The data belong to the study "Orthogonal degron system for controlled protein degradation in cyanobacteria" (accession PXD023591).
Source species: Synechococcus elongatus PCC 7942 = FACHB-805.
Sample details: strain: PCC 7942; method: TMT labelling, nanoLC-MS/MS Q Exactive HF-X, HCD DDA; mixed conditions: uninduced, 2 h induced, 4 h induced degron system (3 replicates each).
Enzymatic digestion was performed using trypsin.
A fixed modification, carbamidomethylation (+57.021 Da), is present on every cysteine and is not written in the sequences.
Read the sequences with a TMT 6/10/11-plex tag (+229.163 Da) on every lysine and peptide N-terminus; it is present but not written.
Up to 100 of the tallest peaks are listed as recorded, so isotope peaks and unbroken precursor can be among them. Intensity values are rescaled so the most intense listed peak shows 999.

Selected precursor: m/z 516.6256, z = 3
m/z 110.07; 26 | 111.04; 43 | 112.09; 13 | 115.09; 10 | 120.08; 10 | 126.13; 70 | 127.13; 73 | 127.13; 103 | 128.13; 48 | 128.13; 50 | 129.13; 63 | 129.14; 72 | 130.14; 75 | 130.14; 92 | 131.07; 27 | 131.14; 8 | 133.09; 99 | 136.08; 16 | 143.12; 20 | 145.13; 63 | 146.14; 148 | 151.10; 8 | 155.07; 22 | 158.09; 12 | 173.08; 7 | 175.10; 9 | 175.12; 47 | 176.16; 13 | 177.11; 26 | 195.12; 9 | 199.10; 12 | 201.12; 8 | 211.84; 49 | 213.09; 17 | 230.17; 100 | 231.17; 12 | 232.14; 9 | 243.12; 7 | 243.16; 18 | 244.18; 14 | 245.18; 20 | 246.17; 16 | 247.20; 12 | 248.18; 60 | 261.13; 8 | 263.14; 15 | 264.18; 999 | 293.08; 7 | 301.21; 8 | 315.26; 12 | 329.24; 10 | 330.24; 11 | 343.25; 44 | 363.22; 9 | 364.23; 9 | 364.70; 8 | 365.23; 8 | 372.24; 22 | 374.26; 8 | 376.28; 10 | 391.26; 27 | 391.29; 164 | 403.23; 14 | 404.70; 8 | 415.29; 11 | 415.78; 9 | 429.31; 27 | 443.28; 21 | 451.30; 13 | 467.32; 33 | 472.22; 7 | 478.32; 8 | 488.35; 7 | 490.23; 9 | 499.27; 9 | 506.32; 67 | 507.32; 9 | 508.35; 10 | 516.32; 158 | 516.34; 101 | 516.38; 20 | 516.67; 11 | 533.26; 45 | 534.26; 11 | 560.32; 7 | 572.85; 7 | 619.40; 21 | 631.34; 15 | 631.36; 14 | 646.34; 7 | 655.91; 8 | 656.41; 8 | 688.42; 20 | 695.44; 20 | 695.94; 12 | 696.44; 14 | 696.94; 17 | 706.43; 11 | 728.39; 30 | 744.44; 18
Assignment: LYISNPDLVER
Estimated probability: 0.90
Monoisotopic mass: 1546.8558 Da; Precursor error: -0.5 ppm; Explained intensity: 29%
Ions assigned: 112.09: immonium R-NH3, 126.13: tag reporter, 127.13: tag reporter, 127.13: tag reporter, 128.13: tag reporter, 128.13: tag reporter, 129.13: tag reporter, 129.14: tag reporter, 130.14: tag reporter, 130.14: tag reporter, 131.14: tag reporter, 136.08: immonium Y, 158.09: y1-NH3, 175.12: y1, 230.17: intact tag, 231.17: intact tag iso1, 315.26: a1, 343.25: b1, 364.70: y6^2, 403.23: y3, 478.32: a2, 506.32: b2, 507.32: b2 iso1, 619.40: b3, 631.34: y5, 688.42: b4-H2O, 706.43: b4, 728.39: y6